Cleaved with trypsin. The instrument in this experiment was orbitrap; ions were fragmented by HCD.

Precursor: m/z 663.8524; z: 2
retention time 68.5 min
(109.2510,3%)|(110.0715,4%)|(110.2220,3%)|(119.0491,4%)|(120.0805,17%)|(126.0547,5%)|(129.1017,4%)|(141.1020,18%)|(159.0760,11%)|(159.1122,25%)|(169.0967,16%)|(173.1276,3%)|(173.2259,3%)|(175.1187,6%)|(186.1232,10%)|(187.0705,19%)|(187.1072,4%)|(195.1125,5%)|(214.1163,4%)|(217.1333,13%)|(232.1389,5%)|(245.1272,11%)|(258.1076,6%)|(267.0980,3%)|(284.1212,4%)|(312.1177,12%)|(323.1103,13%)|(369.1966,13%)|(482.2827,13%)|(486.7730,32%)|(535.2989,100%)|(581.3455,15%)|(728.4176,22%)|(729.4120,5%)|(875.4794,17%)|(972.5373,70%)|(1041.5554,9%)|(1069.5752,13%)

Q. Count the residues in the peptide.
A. Number of residues: 12.

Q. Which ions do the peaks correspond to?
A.
- y1 +R, 175.12
- y2 +G, 232.14
- y3 +H, 369.20
- y4 +L, 482.28
- y5 +V, 581.35
- y6 +F, 728.42
- y7 +F, 875.48
- y8 +P, 972.54
- y8^2, 486.77
- y9 +P, 1069.58
- y9^2, 535.30
- b2 +AD, 187.07
- b3 +A, 258.11
- a2, 159.08
- AP-CO internal, 141.10
- AP internal, 169.10
- PP internal, 195.11
- PF-CO internal, 217.13
- PF internal, 245.13
- DAP internal, 284.12
- Imm-H, 110.07
- Imm-F, 120.08

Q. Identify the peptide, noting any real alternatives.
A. ADAPPFFVLHGR, probability 99%

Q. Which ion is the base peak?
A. At m/z 535.2989 the ion is y9^2, which denotes the last 9 residues (PPFFVLHGR), charge 2+.

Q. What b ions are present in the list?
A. b2 and b3.